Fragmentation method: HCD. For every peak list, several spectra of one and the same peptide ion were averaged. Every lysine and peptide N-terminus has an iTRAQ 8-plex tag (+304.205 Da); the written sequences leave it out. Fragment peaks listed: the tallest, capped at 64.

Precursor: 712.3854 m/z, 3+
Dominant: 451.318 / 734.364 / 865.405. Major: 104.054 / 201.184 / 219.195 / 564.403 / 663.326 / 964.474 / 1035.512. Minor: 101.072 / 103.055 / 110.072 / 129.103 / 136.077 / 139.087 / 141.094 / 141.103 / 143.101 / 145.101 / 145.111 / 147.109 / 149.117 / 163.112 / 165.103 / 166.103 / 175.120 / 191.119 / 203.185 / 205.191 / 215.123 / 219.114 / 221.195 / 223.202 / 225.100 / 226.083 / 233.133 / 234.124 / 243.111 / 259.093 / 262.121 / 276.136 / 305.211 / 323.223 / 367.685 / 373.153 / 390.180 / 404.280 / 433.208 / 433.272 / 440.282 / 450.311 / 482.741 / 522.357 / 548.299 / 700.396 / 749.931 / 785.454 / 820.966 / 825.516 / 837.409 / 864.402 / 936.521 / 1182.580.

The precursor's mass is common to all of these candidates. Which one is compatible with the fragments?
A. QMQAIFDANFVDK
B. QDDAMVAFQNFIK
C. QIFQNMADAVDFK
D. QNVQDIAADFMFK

B fits best. Matching the b and y ions to the spectrum gives 2 for A, 11 for B, 2 for C and 2 for D.

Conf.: almost certain
Ions assigned: 865.41: b5; 451.32: y1; 734.36: b4; 1035.51: b7; 564.40: y2; 104.05: immonium M; 964.47: b6; 663.33: b3; 305.21: tag ion; 101.07: immonium Q; 276.14: int. FQ; 191.12: int. AF-CO; 825.52: y4; 433.27: b1; 548.30: b2; 243.11: int. QN; 837.41: a5; 219.11: int. AF; 390.18: int. FQN; 234.12: int. NF-CO; 1182.58: b8; 262.12: int. NF